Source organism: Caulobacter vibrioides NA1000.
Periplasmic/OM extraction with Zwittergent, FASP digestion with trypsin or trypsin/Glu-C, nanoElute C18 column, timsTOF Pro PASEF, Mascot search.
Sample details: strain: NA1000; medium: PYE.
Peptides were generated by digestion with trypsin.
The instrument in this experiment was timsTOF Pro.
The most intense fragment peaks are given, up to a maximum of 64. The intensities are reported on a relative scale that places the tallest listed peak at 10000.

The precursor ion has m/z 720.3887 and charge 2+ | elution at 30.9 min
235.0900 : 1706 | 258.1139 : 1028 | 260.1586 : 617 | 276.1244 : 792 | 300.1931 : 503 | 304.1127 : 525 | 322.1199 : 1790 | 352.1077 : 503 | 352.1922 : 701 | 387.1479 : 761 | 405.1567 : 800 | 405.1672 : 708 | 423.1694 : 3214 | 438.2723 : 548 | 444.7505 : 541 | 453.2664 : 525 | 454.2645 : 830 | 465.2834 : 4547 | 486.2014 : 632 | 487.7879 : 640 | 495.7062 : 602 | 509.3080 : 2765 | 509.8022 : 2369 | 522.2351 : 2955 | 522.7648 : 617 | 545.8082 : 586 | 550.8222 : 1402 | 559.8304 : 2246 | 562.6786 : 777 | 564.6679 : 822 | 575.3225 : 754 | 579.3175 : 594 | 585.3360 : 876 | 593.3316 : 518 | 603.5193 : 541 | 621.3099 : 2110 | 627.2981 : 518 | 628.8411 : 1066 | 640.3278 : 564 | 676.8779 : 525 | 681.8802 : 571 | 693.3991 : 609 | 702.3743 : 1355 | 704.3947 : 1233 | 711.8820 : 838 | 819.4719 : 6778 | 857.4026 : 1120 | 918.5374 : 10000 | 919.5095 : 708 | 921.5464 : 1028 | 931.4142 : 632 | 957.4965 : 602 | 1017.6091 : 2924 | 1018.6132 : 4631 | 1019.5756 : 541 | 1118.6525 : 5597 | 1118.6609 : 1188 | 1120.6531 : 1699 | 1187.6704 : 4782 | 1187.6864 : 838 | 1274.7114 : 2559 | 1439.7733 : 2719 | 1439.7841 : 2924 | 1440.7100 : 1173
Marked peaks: 235.09 is y2, 322.12 is y3, 423.17 is y4, 522.24 is y5, 621.31 is y6, 352.19 is b3, 465.28 is b4, 819.47 is b8, 918.54 is b9, 1017.61 is b10, 509.31 is b10²⁺, 1118.66 is b11, 559.83 is b11²⁺, 304.11 is y3-H2O, 405.16 is y4-H2O, 702.37 is y7-H2O, 957.50 is y10-H2O, 550.82 is b11-H2O²⁺, 1187.67 is b12-H2O, 1274.71 is b13-H2O, 711.88 is precursor-NH3²⁺, 1439.77 is precursor, 300.19 is int VVT, 454.26 is int PTGVV
Likeliest peptide: ITHLPTGVVVTSSE - very high
Chemical formula: C63H106N16O22
Monoisotopic mass: 1438.7668 Da
Error: -2.7 ppm
Cleavages seen: 7 of 13
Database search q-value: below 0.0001
From protein: Peptide chain release factor 1 (prfA, Q9A9V5)
Precursor neutral mass: 1438.763 Da
Termini: one end was not made by the enzyme
Residues whose order the peaks leave open: I1-H3, P5-V8, S13-E14